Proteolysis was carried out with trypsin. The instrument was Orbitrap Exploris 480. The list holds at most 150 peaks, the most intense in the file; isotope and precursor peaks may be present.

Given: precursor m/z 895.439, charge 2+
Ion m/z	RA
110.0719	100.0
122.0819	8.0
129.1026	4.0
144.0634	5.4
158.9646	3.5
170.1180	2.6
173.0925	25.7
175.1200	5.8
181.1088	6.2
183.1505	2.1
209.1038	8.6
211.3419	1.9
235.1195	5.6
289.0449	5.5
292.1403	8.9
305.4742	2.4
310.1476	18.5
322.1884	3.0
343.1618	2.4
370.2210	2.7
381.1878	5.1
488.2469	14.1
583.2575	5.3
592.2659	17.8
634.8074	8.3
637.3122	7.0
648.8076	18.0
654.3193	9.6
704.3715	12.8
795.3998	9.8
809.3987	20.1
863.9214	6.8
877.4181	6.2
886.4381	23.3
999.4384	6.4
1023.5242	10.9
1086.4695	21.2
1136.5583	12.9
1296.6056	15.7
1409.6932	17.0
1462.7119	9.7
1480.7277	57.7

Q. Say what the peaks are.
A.
immonium H: 110.07
b_15: 1480.73
y_2: 173.09
prec-H2O^2+: 886.44
b_11: 1086.47
b_16^2+: 809.40
y_3: 310.15
b_13^2+: 648.81
b_12^2+: 592.27
b_14: 1409.69
b_13: 1296.61
y_11: 1136.56
b_15-H2O: 1462.71
b_7: 654.32
y_3-H2O: 292.14
internal AH: 209.10
y_12^2+: 637.31
b_10: 999.44
internal AH-CO: 181.11
internal HP: 235.12
b_12-H2O^2+: 583.26
y_4: 381.19
internal LAH: 322.19

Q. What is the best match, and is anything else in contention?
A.
* LGGTTSHTDESPILAHPG (99%)